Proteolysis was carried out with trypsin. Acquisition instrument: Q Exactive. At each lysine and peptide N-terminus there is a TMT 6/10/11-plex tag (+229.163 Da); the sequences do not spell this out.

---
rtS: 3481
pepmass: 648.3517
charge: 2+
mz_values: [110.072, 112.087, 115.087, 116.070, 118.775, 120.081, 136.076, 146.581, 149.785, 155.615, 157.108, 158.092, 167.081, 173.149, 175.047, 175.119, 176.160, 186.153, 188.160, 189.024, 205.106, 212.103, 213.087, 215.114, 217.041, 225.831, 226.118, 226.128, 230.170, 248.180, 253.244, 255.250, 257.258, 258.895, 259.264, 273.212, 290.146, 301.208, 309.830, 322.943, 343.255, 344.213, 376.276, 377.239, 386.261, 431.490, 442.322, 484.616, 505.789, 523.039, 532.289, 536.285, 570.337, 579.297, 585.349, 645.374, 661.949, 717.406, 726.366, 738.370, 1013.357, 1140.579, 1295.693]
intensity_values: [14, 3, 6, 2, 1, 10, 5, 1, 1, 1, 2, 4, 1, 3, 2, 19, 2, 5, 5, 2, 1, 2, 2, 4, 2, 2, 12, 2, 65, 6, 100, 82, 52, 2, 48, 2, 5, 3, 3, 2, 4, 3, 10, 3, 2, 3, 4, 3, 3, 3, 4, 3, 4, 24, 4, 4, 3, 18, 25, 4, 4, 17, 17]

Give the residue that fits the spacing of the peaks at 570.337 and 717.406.
Between the peaks lies a gap of 147.069, matching phenylalanine (F), for which the residue mass is 147.068.

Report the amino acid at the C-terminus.
Residue: arginine (R).

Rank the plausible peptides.
FSDFPQLGR
Confidence in the match: high

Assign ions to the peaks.
112.087 imm. R-NH3
120.081 imm. F
157.108 y(1)-H2O
158.092 y(1)-NH3
175.119 y(1)
215.114 y(2)-NH3
230.170 whole tag
377.239 b(1)
570.337 y(5)
579.297 b(3)
717.406 y(6)
726.366 b(4)
1295.693 precursor

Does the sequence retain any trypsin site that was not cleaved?
No missed sites.

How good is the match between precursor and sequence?
Since the calculated m/z is 648.3509, the error works out to +1.2 ppm.